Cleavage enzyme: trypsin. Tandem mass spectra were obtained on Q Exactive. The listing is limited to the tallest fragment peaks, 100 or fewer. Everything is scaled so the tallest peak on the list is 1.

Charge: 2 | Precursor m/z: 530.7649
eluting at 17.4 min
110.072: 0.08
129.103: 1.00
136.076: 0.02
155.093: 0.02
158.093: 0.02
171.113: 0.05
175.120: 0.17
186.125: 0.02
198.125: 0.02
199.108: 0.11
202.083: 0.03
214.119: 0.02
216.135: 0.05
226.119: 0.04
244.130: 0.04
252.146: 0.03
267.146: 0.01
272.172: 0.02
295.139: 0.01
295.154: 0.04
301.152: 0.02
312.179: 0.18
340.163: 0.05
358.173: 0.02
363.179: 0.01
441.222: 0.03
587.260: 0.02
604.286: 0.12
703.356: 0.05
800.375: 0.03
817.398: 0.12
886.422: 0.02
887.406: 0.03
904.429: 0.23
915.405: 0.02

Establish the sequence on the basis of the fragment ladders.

The uncharged mass of the precursor at m/z 530.7649 (2+) is 1059.515 Da.

y ladder from the C-terminus, baseline water + proton = 19.018:
y1 175.120: +156.102 = R
y2 312.179: +137.059 = H
y3 441.222: +129.043 = E
y4 604.286: +163.064 = Y
y5 703.356: +99.070 = V
y6 817.398: +114.042 = N
y7 904.429: +87.031 = S
From the final y ion to the whole peptide (MH+): 156.09 = V with the terminal +57.02

b series, N-terminal residue first, counted from a proton (1.007):
b2 244.130: +243.123 = possibly D + K, or R + S (order not shown)
b3 358.173: +114.043 = N

The match is the peptide [+57.0215]-VSNVYEHR. Its calculated mass is 1059.510 Da.

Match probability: 0.90
Assigned peaks: imm. H 110.072; a1 129.103; imm. Y 136.076; y1-NH3 158.093; y1 175.120; internal NV-CO 186.125; internal SN 202.083; internal NV 214.119; a2 216.135; b2-H2O 226.119; b2 244.130; y2-NH3 295.154; internal SNV 301.152; y2 312.179; b3-H2O 340.163; b3 358.173; y3 441.222; y4-NH3 587.260; y4 604.286; y5 703.356; y6-NH3 800.375; y6 817.398; y7-NH3 887.406; y7 904.429